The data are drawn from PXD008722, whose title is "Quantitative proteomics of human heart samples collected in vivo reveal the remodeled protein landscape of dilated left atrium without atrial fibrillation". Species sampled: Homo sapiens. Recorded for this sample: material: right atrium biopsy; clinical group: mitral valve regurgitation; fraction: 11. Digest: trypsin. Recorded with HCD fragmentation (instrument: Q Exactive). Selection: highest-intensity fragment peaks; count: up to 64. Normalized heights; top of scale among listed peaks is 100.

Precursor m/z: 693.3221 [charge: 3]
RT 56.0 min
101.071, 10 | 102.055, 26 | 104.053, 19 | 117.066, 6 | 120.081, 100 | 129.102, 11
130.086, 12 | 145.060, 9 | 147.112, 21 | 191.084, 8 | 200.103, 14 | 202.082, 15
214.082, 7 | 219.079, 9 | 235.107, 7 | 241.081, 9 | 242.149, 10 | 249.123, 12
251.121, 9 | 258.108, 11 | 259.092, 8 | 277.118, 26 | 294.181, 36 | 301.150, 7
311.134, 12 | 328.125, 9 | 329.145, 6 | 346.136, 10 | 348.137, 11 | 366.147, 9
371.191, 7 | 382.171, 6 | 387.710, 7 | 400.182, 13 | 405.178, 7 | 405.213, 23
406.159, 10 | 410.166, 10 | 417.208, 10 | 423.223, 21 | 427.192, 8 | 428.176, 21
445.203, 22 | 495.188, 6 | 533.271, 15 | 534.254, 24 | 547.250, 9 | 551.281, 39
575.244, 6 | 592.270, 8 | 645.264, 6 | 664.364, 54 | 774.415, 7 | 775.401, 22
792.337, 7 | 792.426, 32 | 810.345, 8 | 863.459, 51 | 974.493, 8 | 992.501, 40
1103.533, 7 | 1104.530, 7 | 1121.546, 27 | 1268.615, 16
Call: GSSNVFSMFEQ[+0.9840]AQIQEFK (firm, 99%)
Modifications: deamidation on Q11; Theoretical neutral mass: 2076.9463 Da; Precursor error: -0.9 ppm; Explained intensity: 94%; Bond coverage: 14 of 17; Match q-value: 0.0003; Protein match: Myosin regulatory light chain 2, atrial isoform (MYL7, Q01449); Neutral mass: 2076.944 Da; Order not fixed by the main ion series: G1-S2, S3-N4, S7-M8
Peak labels: 101.071: Q immonium, 102.055: E immonium, 104.053: M immonium, 117.066: a2+, 120.081: F immonium, 129.102: y1-H2O+, 130.086: y1-NH3+, 145.060: b2+, 147.112: y1+, 191.084: SM-CO internal, 200.103: AQ internal, 202.082: SN internal, 214.082: b3-H2O+, 219.079: SM internal, 235.107: FS internal, 241.081: EQ[+0.9840]-H2O internal, 242.149: QI internal, 249.123: FE-CO internal, 258.108: QE internal, 259.092: EQ[+0.9840] internal, 277.118: FE internal, 294.181: y2+, 301.150: SNV internal, 328.125: b4-H2O+, 329.145: Q[+0.9840]AQ internal, 346.136: b4+, 348.137: FSM-H2O internal, 366.147: FSM internal, 371.191: IQE internal, 387.710: y6-H2O++, 405.178: QEF internal, 405.213: y3-H2O+, 406.159: FEQ[+0.9840] internal, 417.208: a5+, 423.223: y3+, 427.192: b5-H2O+, 428.176: b5-NH3+, 445.203: b5+, 495.188: SMFE internal, 533.271: y4-H2O+, 534.254: y4-NH3+, 551.281: y4+, 575.244: b6-NH3+, 592.270: b6+, 664.364: y5+, 774.415: y6-H2O+, 775.401: y6-NH3+, 792.337: b8-H2O+, 792.426: y6+, 810.345: b8+, 863.459: y7+, 974.493: y8-H2O+, 992.501: y8+, 1103.533: y9-H2O+, 1104.530: y9-H2O+ iso1, 1121.546: y9+, 1268.615: y10+